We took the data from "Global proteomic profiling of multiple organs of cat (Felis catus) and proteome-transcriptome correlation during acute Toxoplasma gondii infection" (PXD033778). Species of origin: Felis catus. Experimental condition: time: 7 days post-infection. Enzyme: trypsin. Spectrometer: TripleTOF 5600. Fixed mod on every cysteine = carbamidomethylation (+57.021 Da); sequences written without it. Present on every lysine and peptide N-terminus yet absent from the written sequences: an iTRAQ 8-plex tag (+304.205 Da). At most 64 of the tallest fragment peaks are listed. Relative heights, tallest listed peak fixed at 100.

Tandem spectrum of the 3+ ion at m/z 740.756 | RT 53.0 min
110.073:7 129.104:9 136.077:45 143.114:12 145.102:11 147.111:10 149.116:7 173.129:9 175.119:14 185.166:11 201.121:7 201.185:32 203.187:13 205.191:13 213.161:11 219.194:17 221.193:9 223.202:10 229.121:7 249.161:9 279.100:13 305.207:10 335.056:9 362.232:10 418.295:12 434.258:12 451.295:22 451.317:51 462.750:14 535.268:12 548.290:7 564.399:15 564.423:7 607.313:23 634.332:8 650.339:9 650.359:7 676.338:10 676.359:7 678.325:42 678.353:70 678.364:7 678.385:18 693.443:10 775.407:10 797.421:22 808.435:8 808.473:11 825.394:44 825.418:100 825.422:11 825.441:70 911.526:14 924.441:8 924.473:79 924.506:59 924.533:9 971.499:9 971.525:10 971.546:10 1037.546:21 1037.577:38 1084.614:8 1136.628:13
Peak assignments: y1 +K (451.317), y2 +L (564.399), y3 +E (693.443), y4 +D (808.473), y5 +Y (971.525), y6 +L (1084.614), b1 +G (362.232), b4 +MGG (607.313), b5 +A (678.353), b6 +F (825.422), b8 +VL (1037.577), b9 +V (1136.628), a5 (650.359), a6 (797.421), imm. Y (136.077)
Assignment: GMGGAFVLVLYDELK
Confidence: 50%
Other contenders: GMGGAFVLVLYDEIK, 50%
Precursor neutral mass: 2219.246 Da